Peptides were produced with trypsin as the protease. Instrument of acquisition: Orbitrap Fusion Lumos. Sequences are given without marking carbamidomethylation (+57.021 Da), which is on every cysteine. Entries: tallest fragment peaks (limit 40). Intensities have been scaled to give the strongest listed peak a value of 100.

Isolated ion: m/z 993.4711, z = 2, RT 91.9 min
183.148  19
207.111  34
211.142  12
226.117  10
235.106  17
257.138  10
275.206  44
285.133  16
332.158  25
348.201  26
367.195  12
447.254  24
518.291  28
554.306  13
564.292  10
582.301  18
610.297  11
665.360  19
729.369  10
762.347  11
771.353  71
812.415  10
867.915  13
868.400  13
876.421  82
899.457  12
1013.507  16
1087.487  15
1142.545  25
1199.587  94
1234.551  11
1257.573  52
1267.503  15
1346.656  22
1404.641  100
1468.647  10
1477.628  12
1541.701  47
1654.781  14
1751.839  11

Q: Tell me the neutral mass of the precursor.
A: Computed: 1984.928 Da. Method: (m/z − 1.00728) × 2.

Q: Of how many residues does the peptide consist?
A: Number of residues: 17.

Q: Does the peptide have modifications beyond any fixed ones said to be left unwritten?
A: No reportable modification.

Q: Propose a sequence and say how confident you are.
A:
#1 SFPLHFDENSFFAGDKK, 0.99

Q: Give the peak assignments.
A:
- y2, 275.21
- y4, 447.25
- y5, 518.29
- y6, 665.36
- y8, 899.46
- y9, 1013.51
- y10, 1142.55
- y11, 1257.57
- y12, 1404.64
- y13, 1541.70
- y13 2+, 771.35
- y14, 1654.78
- y15, 1751.84
- y15 2+, 876.42
- b2, 235.11
- b3, 332.16
- b5, 582.30
- b6, 729.37
- b9, 1087.49
- b12, 1468.65
- y13-H2O 2+, 762.35
- y15-NH3 2+, 867.92
- b5-H2O, 564.29
- a2, 207.11
- a5, 554.31
- internal PL-CO, 183.15
- internal PL, 211.14
- internal HF-CO, 257.14
- internal HF, 285.13
- internal PLH, 348.20
- internal PLHFD, 610.30

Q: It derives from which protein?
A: ERO1-like protein alpha (ERO1A, Q96HE7), residues 353 to 369.